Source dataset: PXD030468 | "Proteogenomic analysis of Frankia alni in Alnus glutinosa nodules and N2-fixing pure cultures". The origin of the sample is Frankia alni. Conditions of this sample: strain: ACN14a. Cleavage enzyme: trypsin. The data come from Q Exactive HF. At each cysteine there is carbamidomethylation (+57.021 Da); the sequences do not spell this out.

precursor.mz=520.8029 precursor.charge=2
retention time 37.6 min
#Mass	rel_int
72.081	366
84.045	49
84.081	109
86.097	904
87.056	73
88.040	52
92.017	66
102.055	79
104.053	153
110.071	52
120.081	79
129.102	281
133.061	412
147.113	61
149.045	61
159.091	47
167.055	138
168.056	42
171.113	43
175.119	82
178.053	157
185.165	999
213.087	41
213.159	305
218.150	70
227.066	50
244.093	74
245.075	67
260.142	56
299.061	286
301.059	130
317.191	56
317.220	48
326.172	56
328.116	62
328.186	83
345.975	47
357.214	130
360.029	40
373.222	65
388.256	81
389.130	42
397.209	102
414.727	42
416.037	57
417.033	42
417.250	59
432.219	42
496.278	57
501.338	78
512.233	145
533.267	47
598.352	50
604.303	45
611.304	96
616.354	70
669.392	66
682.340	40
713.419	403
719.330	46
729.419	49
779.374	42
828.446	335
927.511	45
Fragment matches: y1+ 147.113, y2+ 218.150, y3+ 317.220, y4+ 388.256, y5+ 501.338, y7+ 713.419, y7++ 357.214, y8+ 828.446, y8++ 414.727, y9+ 927.511, b2+ 213.159, b3+ 328.186, y1-H2O+ 129.102, y6-H2O+ 598.352, a2+ 185.165, internal AV 171.113, internal DP 213.087, internal PDL 326.172, internal DPD 328.116, internal PDLA 397.209, internal PDLAV 496.278, imm V 72.081, imm K-NH3 84.081, imm L/I 86.097, imm D 88.040
Candidates:
  LVDPDLAVAK - high, 99%
PTMs: none; Chemical formula: C47H81N11O15; Calculated monoisotopic mass: 1039.5914 Da; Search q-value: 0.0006; Protein's organism: Frankia alni; Stretches of unproven order: P4-D5